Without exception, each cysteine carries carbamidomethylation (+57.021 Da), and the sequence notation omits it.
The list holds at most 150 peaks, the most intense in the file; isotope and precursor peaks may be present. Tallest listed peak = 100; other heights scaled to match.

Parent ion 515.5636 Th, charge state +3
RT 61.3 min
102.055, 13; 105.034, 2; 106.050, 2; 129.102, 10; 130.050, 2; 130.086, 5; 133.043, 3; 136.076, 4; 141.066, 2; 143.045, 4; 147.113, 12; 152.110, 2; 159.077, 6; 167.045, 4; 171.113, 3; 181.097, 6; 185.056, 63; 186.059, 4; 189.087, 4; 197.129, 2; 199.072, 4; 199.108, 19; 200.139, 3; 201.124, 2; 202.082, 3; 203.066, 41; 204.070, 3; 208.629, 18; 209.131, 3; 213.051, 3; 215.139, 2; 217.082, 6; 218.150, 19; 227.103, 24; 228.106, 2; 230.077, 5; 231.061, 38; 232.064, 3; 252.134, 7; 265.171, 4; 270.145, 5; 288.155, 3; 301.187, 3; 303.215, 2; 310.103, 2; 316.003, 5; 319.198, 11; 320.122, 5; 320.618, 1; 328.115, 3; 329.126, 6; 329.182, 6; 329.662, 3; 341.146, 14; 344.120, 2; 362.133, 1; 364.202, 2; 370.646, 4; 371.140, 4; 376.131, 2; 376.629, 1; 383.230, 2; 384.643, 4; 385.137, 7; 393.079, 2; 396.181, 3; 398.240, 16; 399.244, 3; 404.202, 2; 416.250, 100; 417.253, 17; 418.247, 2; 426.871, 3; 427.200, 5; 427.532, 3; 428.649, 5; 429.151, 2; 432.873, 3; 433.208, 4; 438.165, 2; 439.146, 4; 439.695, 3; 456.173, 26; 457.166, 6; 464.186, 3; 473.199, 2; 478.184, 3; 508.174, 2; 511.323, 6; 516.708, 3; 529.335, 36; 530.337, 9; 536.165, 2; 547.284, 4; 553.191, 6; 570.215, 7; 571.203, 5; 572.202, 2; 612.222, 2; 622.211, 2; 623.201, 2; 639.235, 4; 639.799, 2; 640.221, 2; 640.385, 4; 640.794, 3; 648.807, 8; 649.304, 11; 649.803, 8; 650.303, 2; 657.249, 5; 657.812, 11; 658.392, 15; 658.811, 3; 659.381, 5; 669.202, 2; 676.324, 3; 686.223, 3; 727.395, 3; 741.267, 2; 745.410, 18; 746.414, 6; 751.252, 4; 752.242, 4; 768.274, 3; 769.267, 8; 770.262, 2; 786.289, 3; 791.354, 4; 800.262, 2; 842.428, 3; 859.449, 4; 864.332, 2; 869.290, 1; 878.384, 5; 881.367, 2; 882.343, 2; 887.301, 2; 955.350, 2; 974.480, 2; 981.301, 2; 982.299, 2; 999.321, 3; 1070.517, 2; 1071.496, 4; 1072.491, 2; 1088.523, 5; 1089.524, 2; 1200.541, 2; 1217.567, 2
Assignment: DDPENDNSELPTAK [0.99]
Modified residues: none; Molecular formula: C62H97N17O29; Matched intensity: 68%; Bonds covered: 12 of 13; Protein match: Ubiquitin carboxyl-terminal hydrolase 7 (USP7, Q93009); Organism: Homo sapiens
Interpreted peaks: y(1) at 147.113, y(2) at 218.150, y(3) at 319.198, y(4) at 416.250, y(4)²⁺ at 208.629, y(5) at 529.335, y(5)²⁺ at 265.171, y(7) at 745.410, y(8) at 859.449, y(9) at 974.480, y(10) at 1088.523, y(11) at 1217.567, y(12)²⁺ at 657.812, b(2) at 231.061, b(3) at 328.115, b(5) at 571.203, b(6) at 686.223, b(7) at 800.262, b(8) at 887.301, y(1)-H2O at 129.102, y(1)-NH3 at 130.086, y(2)-H2O at 200.139, y(2)-NH3 at 201.124, y(3)-H2O at 301.187, y(4)-H2O at 398.240, y(5)-H2O at 511.323, y(7)-H2O at 727.395, y(7)-H2O²⁺ at 364.202, y(8)-NH3 at 842.428, y(10)-H2O at 1070.517, y(10)-NH3 at 1071.496, y(11)-NH3 at 1200.541, y(12)-H2O²⁺ at 648.807, y(12)-NH3²⁺ at 649.304, b(2)-H2O at 213.051, b(3)-H2O at 310.103, b(4)-H2O at 439.146, b(5)-H2O at 553.191, b(6)-NH3 at 669.202, b(8)-H2O at 869.290, b(9)-NH3 at 999.321, a(2) at 203.066, int(PT-CO) at 171.113, int(PT-H2O) at 181.097, int(SE-CO) at 189.087, int(SE-H2O) at 199.072, int(PT) at 199.108, int(NS) at 202.082, int(SE) at 217.082, int(PE) at 227.103, int(ND) at 230.077, int(PTA-H2O) at 252.134, int(PTA) at 270.145, int(PEN) at 341.146, int(NDN) at 344.120, int(LPTA) at 383.230, int(DPEN) at 456.173, int(PENDN) at 570.215, int(PENDNS) at 657.249, imm E at 102.055, a(2)+i at 204.070, y(4)²⁺+i at 209.131, int(PE)+i at 228.106, b(2)+i at 232.064, y(4)-H2O+i at 399.244, y(4)+i at 417.253, y(5)+i at 530.337, b(5)+i at 572.202, y(12)-NH3²⁺+i at 649.803, y(12)-NH3²⁺+2i at 650.303, y(7)+i at 746.414, y(10)-NH3+i at 1072.491, y(10)+i at 1089.524

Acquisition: Sample origin: Homo sapiens. The peptides come from proteins digested with trypsin. Fragmentation was carried out by HCD.